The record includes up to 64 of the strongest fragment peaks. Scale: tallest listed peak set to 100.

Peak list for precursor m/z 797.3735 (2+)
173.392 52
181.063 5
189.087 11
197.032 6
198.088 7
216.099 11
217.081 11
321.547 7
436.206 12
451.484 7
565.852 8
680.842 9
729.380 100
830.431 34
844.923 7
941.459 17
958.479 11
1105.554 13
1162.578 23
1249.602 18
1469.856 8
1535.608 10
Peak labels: y4 at 436.206 | y7 at 729.380 | y8 at 830.431 | y9 at 958.479 | y10 at 1105.554 | y11 at 1162.578 | y12 at 1249.602 | b2 at 217.081 | y9-NH3 at 941.459 | a2 at 189.087 | internal QS-H2O at 198.088 | internal QS at 216.099
Hits:
1. SEQSGFQTPPVDSSK	99%
Theoretical neutral mass: 1592.7318 Da; Explained intensity: 69%; Bonds covered: 8 of 14; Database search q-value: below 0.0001; Species: Ferrimicrobium acidiphilum; Cleavage: one end was not made by the enzyme; Order not fixed by the main ion series: S1-E2, P9-V11, D12-K15

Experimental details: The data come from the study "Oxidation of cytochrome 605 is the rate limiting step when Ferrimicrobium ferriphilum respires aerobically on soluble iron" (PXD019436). Organism of origin: Ferrimicrobium acidiphilum DSM 19497. enzyme=trypsin. Spectra were acquired by HCD fragmentation; the instrument was Orbitrap Fusion.